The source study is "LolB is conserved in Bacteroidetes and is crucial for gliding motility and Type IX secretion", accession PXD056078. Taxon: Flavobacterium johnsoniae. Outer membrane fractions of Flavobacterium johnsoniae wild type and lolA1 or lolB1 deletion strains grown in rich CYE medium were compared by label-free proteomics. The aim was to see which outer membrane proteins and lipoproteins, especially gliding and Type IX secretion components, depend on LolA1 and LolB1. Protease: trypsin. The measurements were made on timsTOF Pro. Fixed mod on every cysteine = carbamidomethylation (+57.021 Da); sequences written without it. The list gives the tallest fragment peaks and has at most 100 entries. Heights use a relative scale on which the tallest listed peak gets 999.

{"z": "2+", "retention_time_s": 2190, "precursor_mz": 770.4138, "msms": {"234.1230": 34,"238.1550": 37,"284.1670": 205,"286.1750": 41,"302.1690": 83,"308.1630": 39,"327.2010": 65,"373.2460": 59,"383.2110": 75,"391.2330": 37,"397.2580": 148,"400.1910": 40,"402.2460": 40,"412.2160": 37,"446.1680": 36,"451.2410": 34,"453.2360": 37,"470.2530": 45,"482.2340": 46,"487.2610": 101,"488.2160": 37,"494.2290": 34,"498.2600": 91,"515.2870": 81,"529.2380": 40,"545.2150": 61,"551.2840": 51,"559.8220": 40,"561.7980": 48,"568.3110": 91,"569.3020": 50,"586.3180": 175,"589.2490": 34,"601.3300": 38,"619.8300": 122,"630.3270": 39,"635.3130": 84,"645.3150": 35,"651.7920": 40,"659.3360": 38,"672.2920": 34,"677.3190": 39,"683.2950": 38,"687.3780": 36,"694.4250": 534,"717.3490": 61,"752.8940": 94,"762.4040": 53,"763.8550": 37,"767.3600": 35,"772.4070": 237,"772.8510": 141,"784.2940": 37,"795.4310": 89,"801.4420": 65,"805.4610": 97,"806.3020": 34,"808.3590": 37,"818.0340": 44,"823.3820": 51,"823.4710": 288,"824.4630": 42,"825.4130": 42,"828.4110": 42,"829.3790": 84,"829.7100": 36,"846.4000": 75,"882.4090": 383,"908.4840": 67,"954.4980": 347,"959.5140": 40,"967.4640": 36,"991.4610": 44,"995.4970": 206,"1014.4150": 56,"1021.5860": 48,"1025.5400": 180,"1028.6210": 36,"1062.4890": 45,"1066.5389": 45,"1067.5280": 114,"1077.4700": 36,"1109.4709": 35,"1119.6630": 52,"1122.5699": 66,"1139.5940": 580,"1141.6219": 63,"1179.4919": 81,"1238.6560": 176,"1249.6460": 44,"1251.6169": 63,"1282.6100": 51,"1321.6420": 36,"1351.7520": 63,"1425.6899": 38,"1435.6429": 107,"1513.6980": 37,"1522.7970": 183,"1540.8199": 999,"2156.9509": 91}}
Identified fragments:
* 302.17 = b3
* 327.20 = internal LVN
* 397.26 = y3
* 446.17 = internal NAME
* 498.26 = b5-NH3
* 515.29 = b5
* 568.31 = b6-H2O
* 569.30 = b6-NH3
* 586.32 = b6
* 619.83 = y11^2+
* 694.43 = y6
* 717.35 = b7
* 805.46 = y7-H2O
* 823.47 = y7
* 829.38 = b8-NH3
* 846.40 = b8
* 954.50 = y8
* 1025.54 = y9
* 1122.57 = y10-NH3
* 1139.59 = y10
* 1238.66 = y11
* 1351.75 = y12
Proposed peptides:
1. STLVNAMEPSLHLK [very strong]
Elemental formula: C67H114N18O21S
Calculated mass: 1538.8127 Da
Precursor error: +0.2 ppm
Matched intensity: 38%
Bonds covered: 8 of 13
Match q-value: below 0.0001
Source protein: Small ribosomal subunit biogenesis GTPase RsgA (rsgA, A5FML2)
Measured neutral mass: 1538.813 Da